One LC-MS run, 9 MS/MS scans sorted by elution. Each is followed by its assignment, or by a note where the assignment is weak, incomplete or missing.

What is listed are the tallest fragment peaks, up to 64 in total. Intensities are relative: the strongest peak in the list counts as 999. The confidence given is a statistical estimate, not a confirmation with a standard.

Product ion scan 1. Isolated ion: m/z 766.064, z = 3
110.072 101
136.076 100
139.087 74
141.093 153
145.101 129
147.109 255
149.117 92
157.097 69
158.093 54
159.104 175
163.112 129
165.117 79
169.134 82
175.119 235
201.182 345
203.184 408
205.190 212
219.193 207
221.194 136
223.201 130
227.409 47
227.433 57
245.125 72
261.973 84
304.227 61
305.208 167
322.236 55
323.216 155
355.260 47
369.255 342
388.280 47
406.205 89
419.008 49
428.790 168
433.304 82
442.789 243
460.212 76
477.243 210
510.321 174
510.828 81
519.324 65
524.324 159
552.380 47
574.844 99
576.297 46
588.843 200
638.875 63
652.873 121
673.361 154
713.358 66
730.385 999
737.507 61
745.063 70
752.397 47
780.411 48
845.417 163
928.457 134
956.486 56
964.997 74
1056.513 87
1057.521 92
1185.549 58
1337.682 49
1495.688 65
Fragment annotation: y1 +R 175.119, y4 +GSS 406.205, y5 +A 477.243, y7 +PV 673.361, y8 +G 730.385, y9 +N[+0.9840] 845.417, b1 +[+304.2054]-K[+304.2054] 737.507, b1++ 369.255, b2++ +F 442.789, b3++ +Y 524.324, b4++ +E 588.843, b5++ +Q 652.873, y1-NH3 158.093, y2-NH3 245.125, y5-NH3 460.212, y8-NH3 713.358, y12-CH4SO 1185.549, imm(Y) 136.076
Call: [+304.2054]-K[+304.2054]FYEQM[+15.9949]N[+0.9840]GPVAGSSR
How sure: 0.90
Calculated monoisotopic mass: 2295.1779 Da; Share of listed intensity explained: 40%

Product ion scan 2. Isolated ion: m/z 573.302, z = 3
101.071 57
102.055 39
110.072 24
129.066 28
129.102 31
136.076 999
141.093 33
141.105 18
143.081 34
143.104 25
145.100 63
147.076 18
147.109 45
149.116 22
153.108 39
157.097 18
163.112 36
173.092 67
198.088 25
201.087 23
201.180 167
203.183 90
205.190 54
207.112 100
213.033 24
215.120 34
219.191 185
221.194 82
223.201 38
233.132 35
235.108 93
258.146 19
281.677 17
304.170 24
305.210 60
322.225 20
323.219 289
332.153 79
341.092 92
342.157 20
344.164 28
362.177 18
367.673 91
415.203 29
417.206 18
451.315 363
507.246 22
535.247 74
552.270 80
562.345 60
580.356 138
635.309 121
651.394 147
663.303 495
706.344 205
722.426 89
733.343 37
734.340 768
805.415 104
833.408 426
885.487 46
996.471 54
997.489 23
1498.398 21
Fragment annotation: y1 +K[+304.2054] 451.315, y2 +E 580.356, y3 +A 651.394, y4 +A 722.426, y5 +Y 885.487, b2 +[+304.2054]-C[+57.0215]S 552.270, b3 +Q[-17.0265] 663.303, b4 +A 734.340, b5 +V 833.408, b6 +Y 996.471, y2-H2O 562.345, y2-H2O++ 281.677, a3 635.309, a4 706.344, a5 805.415, int. AA 143.081, int. AE-CO 173.092, int. AE 201.087, int. YA-CO 207.112, int. YA 235.108, imm(E) 102.055, imm(Y) 136.076, whole tag 305.210
Call: [+304.2054]-C[+57.0215]SQ[-17.0265]AVYAAEK[+304.2054]
How sure: 0.75

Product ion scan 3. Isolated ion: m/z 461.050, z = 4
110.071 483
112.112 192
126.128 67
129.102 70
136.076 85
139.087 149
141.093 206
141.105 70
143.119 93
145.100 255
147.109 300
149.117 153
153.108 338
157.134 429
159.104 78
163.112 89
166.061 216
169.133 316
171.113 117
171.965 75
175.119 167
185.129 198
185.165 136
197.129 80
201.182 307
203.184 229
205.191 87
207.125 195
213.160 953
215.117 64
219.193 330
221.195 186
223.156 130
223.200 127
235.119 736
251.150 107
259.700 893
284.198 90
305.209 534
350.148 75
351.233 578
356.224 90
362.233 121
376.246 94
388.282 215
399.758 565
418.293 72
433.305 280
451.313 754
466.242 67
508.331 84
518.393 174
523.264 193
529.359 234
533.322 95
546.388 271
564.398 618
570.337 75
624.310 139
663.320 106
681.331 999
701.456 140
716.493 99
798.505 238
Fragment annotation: y1 +K[+304.2054] 451.313, y2 +I 564.398, y3 +H 701.456, y3++ 351.233, y4 +P 798.505, y4++ 399.758, b2 +K[+304.2054]L 546.388, b4 +VA 716.493, y1-H2O 433.305, b2-NH3 529.359, a2 518.393, imm(H) 110.071, whole tag 305.209
Call: K[+304.2054]LVAIVDPHIK[+304.2054]
How sure: 0.70
Other contenders: [+304.2054]-KLVAIVDPHIK[+304.2054] 0.20
Positional isomers that this scan does not fully resolve.

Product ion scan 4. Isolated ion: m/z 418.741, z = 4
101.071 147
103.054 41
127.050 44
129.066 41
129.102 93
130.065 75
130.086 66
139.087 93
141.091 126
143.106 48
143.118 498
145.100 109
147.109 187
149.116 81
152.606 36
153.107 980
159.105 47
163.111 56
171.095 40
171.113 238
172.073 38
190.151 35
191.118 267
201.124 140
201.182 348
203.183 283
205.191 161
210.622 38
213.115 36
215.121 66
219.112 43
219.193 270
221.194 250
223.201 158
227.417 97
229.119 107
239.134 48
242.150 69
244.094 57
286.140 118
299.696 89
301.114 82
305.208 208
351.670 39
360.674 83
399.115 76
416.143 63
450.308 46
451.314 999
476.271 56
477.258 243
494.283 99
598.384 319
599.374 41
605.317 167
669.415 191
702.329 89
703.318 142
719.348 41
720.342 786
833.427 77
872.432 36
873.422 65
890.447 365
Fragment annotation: y1 +K[+304.2054] 451.314, y2 +F 598.384, y2++ 299.696, y3 +A 669.415, b2 +[+304.2054]-N[+0.9840]G 477.258, b3 +Q 605.317, b4 +D 720.342, b5 +L 833.427, b6 +G 890.447, b4-H2O 702.329, b4-NH3 703.318, b6-H2O 872.432, b6-NH3 873.422, int. GIA 242.150, int. DLG 286.140, int. GQD 301.114, imm(Q) 101.071
Call: [+304.2054]-N[+0.9840]GQDLGIAFK[+304.2054]
How sure: 0.95
Calculated monoisotopic mass: 1670.9453 Da; Share of listed intensity explained: 40%

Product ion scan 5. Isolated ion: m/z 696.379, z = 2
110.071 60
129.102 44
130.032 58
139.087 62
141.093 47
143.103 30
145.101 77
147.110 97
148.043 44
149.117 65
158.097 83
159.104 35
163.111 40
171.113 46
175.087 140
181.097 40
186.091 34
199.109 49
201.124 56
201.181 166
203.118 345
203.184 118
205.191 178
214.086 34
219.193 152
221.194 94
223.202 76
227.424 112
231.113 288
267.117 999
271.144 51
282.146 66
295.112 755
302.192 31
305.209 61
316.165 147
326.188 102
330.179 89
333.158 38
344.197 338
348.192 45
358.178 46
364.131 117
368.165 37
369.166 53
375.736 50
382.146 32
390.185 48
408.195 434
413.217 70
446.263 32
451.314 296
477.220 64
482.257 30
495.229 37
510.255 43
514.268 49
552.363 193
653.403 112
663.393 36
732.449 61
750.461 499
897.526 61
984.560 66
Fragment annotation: y1 +K[+304.2054] 451.314, y2 +T 552.363, y3 +T 653.403, y4 +P 750.461, y4++ 375.736, y5 +F 897.526, y6 +S 984.560, b2 +M[+15.9949]F 295.112, b3 +L 408.195, b4 +S 495.229, y4-H2O 732.449, b2-CH4SO 231.113, b3-CH4SO 344.197, b3-H2O 390.185, b4-H2O 477.220, a2 267.117, int. PT-CO 171.113, int. PT-H2O 181.097, int. PT 199.109, int. LS 201.124, int. FLS-H2O 330.179, int. FLS 348.192, whole tag 305.209
Call: M[+15.9949]FLSFPTTK[+304.2054]
How sure: 0.99
Calculated monoisotopic mass: 1390.7473 Da; Share of listed intensity explained: 60%

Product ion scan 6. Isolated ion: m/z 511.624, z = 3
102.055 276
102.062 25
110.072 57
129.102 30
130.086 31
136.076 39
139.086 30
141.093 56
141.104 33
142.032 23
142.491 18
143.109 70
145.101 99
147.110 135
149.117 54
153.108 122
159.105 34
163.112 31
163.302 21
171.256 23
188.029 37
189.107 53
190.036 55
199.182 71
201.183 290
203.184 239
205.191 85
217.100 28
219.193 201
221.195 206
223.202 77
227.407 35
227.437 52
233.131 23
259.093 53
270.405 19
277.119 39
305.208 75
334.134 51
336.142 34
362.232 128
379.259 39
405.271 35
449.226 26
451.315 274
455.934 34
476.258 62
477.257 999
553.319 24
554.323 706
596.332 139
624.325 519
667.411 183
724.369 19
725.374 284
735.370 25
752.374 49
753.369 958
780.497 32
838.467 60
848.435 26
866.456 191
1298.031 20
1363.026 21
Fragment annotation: y1 +K[+304.2054] 451.315, y2 +C 554.323, y3 +L 667.411, y4 +L 780.497, b1 +[+304.2054]-G 362.232, b2 +D 477.257, b3 +F 624.325, b4 +E 753.369, b5 +L 866.456, b5-H2O 848.435, a3 596.332, a4 725.374, int. LC 217.100, int. FE 277.119, imm(E) 102.055, whole tag 305.208
Call: [+304.2054]-GDFELLCK[+304.2054]
How sure: 0.99
Calculated monoisotopic mass: 1531.8530 Da; Share of listed intensity explained: 62%

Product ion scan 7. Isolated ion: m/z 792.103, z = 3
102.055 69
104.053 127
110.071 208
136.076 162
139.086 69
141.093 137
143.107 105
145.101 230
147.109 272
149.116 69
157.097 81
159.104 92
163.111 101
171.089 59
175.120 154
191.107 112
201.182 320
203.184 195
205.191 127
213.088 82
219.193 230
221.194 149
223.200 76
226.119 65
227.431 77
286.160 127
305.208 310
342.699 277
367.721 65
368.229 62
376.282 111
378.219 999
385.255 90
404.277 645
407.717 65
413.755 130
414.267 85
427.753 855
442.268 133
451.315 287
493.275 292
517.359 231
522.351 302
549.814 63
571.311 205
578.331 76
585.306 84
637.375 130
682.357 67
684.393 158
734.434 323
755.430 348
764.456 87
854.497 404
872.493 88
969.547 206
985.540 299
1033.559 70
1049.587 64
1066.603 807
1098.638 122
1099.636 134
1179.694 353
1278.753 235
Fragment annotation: y1 +K[+304.2054] 451.315, y2 +A 522.351, y3 +D 637.375, y4 +P 734.434, y4++ 367.721, y8 1033.559, b1 +[+304.2054]-H 442.268, b2 +E 571.311, b2++ 286.160, b3 +I 684.393, b3++ 342.699, b4 +A 755.430, b4++ 378.219, b5 +V 854.497, b5++ 427.753, b6 +M 985.540, b6++ 493.275, b7 +L 1098.638, b7++ 549.814, a1 414.267, int. PD 213.088, imm(E) 102.055, imm(M) 104.053, imm(H) 110.071, b7 isotope 1099.636
Call: [+304.2054]-HEIAVMLLEGGANPDAK[+304.2054] isolated at M+1
How sure: 0.98
Calculated monoisotopic mass: 2372.2983 Da; Share of listed intensity explained: 48%

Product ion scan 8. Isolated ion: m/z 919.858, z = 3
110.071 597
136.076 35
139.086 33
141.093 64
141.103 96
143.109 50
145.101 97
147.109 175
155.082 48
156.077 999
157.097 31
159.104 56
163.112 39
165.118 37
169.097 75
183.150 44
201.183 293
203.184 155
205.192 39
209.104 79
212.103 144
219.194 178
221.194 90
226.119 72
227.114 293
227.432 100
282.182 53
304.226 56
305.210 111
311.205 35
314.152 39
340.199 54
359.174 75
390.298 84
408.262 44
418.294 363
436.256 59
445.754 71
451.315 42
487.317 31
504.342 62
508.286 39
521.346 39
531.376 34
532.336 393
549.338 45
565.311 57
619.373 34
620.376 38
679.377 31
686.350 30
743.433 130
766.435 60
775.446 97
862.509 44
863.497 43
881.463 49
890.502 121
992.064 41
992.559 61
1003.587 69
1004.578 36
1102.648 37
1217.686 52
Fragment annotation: y1 +H 156.077, y2 +A 227.114, y3 +L 340.199, y5 +PA 508.286, y6 +G 565.311, y8 +PL 775.446, b1 +[+304.2054]-L 418.294, b2 +N 532.336, b4 +PN 743.433, b5 +F 890.502, b6 +L 1003.587, b7 +V 1102.648, b8 +D 1217.686, b12++ 992.064, y2-H2O 209.104, a1 390.298, a2 504.342, a5 862.509, int. PA-CO 141.103, int. GP 155.082, int. PA 169.097, int. NP 212.103, int. GPA 226.119, int. PAL 282.182, int. PNF 359.174, int. PLGPA 436.256, int. PLGPAL 549.338, int. GK[+304.2054]E 619.373, int. PNFLVD 686.350, int. FGK[+304.2054]E 766.435, imm(H) 110.071, whole tag 305.210, b12++ isotope 992.559
Call: [+304.2054]-LNPNFLVDFGK[+304.2054]EPLGPALAH
How sure: 0.99
Calculated monoisotopic mass: 2756.5475 Da; Share of listed intensity explained: 69%; Peptide ends: one end was not made by the enzyme

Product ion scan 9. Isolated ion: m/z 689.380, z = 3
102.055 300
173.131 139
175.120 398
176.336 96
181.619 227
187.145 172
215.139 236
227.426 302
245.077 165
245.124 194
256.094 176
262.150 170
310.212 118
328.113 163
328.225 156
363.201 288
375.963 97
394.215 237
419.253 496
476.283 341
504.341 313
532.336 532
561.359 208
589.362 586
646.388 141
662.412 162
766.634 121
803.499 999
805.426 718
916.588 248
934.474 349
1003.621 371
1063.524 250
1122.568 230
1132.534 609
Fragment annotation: y1 +R 175.120, y2 +S 262.150, y3 +T 363.201, y4 +L 476.283, y5 +L 589.362, y7 +LT 803.499, y8 +I 916.588, y9 +S 1003.621, b3 +[+304.2054]-GLG 532.336, b5 +TD[+57.0215] 805.426, b6 +E 934.474, b7 +E 1063.524, y2-NH3 245.124, b8-H2O 1132.534, a3 504.341, int. LT-CO 187.145, int. LT 215.139, int. ILT-H2O 310.212, int. ILT 328.225, imm(E) 102.055
Call: [+304.2054]-GLGTD[+57.0215]EESILTLLTSR
How sure: 0.50

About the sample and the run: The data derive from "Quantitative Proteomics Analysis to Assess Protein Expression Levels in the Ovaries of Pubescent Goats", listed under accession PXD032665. This sample is of Capra hircus origin. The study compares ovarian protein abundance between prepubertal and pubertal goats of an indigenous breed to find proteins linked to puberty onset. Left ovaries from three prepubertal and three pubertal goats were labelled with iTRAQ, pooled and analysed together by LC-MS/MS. Ovarian proteins extracted, trypsin digested, iTRAQ labelled and pooled; Easy-nLC 1200 C18 nano-LC (60 min gradient) coupled to Orbitrap Exploris 480, nano-ESI positive, data-dependent acquisition with HCD. Sample details: strain: Anhui white goat; material: ovary; itraq mix: prepubertal and pubertal ovaries. Protease used: trypsin.